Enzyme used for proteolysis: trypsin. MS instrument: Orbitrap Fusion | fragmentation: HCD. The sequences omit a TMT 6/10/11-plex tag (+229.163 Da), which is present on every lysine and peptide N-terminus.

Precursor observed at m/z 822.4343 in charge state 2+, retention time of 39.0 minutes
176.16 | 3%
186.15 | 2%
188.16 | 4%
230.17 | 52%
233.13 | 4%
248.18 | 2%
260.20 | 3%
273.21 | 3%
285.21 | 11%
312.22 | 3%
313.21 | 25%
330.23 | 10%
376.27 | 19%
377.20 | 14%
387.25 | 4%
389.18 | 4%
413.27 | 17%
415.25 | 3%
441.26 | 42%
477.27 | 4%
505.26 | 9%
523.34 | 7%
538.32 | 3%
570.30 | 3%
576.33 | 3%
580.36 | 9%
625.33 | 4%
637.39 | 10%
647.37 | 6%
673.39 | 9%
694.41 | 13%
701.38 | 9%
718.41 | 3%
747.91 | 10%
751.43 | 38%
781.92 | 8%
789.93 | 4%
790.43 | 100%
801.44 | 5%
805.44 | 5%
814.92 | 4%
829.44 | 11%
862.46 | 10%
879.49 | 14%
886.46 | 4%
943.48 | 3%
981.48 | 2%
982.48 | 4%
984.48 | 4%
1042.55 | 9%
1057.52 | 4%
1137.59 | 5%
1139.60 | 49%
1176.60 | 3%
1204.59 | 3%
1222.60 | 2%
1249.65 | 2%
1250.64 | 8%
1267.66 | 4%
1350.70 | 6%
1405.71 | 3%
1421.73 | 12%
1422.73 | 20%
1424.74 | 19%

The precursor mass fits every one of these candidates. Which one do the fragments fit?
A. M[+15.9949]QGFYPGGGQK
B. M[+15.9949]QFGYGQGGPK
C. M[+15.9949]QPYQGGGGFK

Option C, M[+15.9949]QPYQGGGGFK.

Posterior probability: 99%
Peak labels:
ion	m/z
intact tag	230.17
y(1)	376.27
b(1)	377.20
int. QPY	389.18
b(2)-CH4SO	441.26
a(2)	477.27
b(2)	505.26
y(2)	523.34
b(3)-CH4SO	538.32
y(9)++	570.30
y(3)	580.36
y(4)	637.39
y(5)	694.41
b(4)-CH4SO	701.38
y(6)	751.43
prec-CH4SO++	790.43
b(5)-CH4SO	829.44
y(7)-NH3	862.46
y(7)	879.49
b(6)-CH4SO	886.46
b(7)-CH4SO	943.48
y(8)	1042.55
b(9)-CH4SO	1057.52
y(9)	1139.60
b(10)-CH4SO	1204.59
y(10)-NH3	1250.64
y(10)	1267.66